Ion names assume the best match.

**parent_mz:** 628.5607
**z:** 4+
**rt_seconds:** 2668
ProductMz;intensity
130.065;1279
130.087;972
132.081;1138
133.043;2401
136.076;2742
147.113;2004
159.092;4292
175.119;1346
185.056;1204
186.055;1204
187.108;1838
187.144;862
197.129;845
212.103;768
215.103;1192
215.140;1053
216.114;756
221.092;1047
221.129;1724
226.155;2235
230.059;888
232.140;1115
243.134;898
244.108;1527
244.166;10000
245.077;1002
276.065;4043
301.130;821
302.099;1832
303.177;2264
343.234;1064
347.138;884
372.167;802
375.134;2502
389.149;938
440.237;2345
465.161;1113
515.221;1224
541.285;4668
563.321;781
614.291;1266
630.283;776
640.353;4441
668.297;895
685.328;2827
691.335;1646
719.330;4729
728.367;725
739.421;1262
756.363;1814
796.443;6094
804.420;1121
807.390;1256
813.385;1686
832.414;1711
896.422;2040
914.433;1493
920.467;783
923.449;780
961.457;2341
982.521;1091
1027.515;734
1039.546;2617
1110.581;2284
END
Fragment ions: [(133.043, "immonium C(cam)"), (159.092, "immonium W"), (175.119, "y1"), (187.108, "DV-CO internal"), (187.144, "TL-CO internal"), (197.129, "TL-H2O internal"), (215.103, "DV internal"), (215.140, "TL internal"), (216.114, "GW-CO internal"), (232.140, "y2"), (244.108, "GW internal"), (276.065, "C(+57.02)D internal"), (301.130, "GWG internal"), (303.177, "y3"), (372.167, "AGWG internal"), (375.134, "C(+57.02)DV internal"), (389.149, "LC(+57.02)D internal"), (440.237, "y4"), (515.221, "b4"), (541.285, "y5"), (614.291, "b5"), (640.353, "y6"), (668.297, "b6-NH3"), (685.328, "b6"), (728.367, "a7"), (739.421, "y7"), (756.363, "b7"), (796.443, "y8"), (813.385, "b8"), (896.422, "b9-H2O"), (914.433, "b9"), (982.521, "y9"), (1027.515, "b10"), (1039.546, "y10"), (1110.581, "y11")]
First choice: QDRDVAAGTLC(+57.02)DVAGWGVVTHAGR, 99%
Modifications: carbamidomethylation on C11
Elemental formula: C105H167N35O35S
Share of listed intensity explained: 58%
Backbone bonds with an ion: 18 of 23
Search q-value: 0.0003
Protein's organism: Equus caballus
Measured neutral mass: 2510.214 Da
Order not shown by the fragments: Q1-D4, C11-V13
Probably mixed in: RPC(+57.02)FSALELDEGYVPK (3+, m/z 627.65): y1 147.113, y2 244.166, y3 343.234, y5 563.321, b6 719.330, y7 807.390, b7 832.414, y8 920.467, b8 961.457

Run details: Sample species: Equus caballus. Sample details: material: synovial fluid; health: osteochondrosis; extract: ProteoMiner low-abundance protein enrichment, on-bead tryptic digest. The peptides come from proteins digested with trypsin. Instrument = Q Exactive.